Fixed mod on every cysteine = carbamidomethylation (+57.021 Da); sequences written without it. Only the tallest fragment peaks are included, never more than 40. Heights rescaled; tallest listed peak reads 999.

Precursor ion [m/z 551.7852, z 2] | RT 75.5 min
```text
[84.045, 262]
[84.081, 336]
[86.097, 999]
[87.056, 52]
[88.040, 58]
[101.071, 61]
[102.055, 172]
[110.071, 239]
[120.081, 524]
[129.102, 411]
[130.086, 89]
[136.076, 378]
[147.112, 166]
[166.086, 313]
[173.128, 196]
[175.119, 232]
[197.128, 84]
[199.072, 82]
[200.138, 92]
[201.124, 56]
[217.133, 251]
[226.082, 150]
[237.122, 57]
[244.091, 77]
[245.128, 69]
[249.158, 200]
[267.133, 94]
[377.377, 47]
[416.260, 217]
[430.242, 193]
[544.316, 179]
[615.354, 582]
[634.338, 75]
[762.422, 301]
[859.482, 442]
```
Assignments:
175.119	y1 +R
416.260	y4 +GAL
544.316	y5 +Q
615.354	y6 +A
762.422	y7 +F
859.482	y8 +P
430.242	y8^2
244.091	b2 +EN
226.082	b2-18
102.055	a1
217.133	PF-28 internal
245.128	PF internal
84.045	E-18 immonium
86.097	L/I immonium
87.056	N immonium
101.071	Q immonium
120.081	F immonium
Top hit: ENPFAQGALR
ID confidence: 99%
PTMs: none | Molecular formula: C48H75N15O15 | Theoretical neutral mass: 1101.5567 Da | Backbone bonds with an ion: 6 of 9 | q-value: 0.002 | Source protein: Gelsolin (GSN, Q3SX14) | Species: Bos taurus | Neutral mass: 1101.556 Da | Cleavage: one end was not made by the enzyme

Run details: Digest: trypsin. Spectrometer: Q Exactive Plus.